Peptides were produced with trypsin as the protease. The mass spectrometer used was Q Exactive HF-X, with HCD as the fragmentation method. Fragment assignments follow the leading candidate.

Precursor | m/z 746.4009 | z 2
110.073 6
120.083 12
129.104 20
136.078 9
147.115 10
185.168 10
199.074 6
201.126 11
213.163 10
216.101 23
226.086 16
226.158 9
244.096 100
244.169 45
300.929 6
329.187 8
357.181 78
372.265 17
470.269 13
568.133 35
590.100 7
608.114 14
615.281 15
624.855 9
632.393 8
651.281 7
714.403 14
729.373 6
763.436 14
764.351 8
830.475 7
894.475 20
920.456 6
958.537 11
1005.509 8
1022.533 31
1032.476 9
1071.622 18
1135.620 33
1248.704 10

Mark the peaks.
147.115 (y1), 244.169 (y2), 372.265 (y3), 632.393 (y5), 763.436 (y6), 894.475 (y7), 1022.533 (y8), 1135.620 (y9), 1248.704 (y10), 624.855 (y10++), 244.096 (b2), 357.181 (b3), 470.269 (b4), 729.373 (b6), 129.104 (y1-H2O), 226.158 (y2-H2O), 830.475 (y7-CH4SO), 958.537 (y8-CH4SO), 1005.509 (y8-NH3), 1071.622 (y9-CH4SO), 226.086 (b2-H2O), 216.101 (a2), 329.187 (a3), 714.403 (precursor-CH4SO++)

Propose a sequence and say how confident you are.
NEILQMMM[Oxidation]IKPK 0.90 / NEILQMM[Oxidation]MIKPK 0.05
The site of the modification is ambiguous.

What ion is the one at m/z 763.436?
Assignment for m/z 763.436: y6, i.e. the last 6 residues (MMIKPK), charge 1+.